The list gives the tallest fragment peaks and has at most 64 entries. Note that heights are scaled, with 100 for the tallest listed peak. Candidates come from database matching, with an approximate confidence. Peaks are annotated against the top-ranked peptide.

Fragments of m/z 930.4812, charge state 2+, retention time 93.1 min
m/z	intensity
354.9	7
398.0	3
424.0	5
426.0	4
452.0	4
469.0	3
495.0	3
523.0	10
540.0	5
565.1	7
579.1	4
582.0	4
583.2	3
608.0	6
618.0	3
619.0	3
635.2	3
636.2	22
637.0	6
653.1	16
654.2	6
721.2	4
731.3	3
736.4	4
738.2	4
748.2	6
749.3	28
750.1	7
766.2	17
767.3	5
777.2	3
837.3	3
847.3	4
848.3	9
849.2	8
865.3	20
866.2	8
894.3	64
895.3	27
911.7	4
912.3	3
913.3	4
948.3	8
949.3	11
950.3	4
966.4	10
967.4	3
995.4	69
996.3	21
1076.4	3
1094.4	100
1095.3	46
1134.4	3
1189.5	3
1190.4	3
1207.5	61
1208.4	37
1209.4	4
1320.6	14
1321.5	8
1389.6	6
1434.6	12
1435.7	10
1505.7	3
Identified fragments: 354.9 b4, 398.0 a5, 426.0 b5, 523.0 b6-NH3, 540.0 b6, 579.1 y5, 635.2 b7-H2O, 636.2 b7-NH3, 637.0 b7-NH3 M+1, 653.1 b7, 654.2 b7 M+1, 738.2 a8, 748.2 b8-H2O, 749.3 b8-NH3, 750.1 b8-NH3 M+1, 766.2 b8, 767.3 b8 M+1, 847.3 b9-H2O, 848.3 b9-NH3, 865.3 b9, 866.2 b9 M+1, 894.3 y8, 895.3 y8 M+1, 948.3 b10-H2O, 949.3 b10-NH3, 950.3 b10-NH3 M+1, 966.4 b10, 967.4 b10 M+1, 995.4 y9, 996.3 y9 M+1, 1076.4 y10-H2O, 1094.4 y10, 1095.3 y10 M+1, 1134.4 b12, 1189.5 y11-H2O, 1207.5 y11, 1208.4 y11 M+1, 1320.6 y12, 1321.5 y12 M+1, 1434.6 y13, 1435.7 y13 M+1, 1505.7 y14
Best candidate: APDAANLIVTPAFSDMVK (confidence 0.99)
Mods: none
Monoisotopic mass: 1858.9499 Da
Precursor mass error: -1.1 ppm
Observed mass: 1858.948 Da
Residues whose order the peaks leave open: A1-A4, P11-A12, S14-K18

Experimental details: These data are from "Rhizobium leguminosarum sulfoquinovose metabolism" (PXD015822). Sample: Rhizobium cf. leguminosarum. The study examines how Rhizobium leguminosarum metabolises sulfoquinovose by comparing whole-cell proteomes of cultures grown with and without sulfoquinovose. Five biological replicates per growth condition were analysed by label-free quantification. The digest was prepared with trypsin. The instrument in this experiment was LTQ Orbitrap Elite; ions were fragmented by CID. The fragment scans are low resolution (about ±0.5 m/z).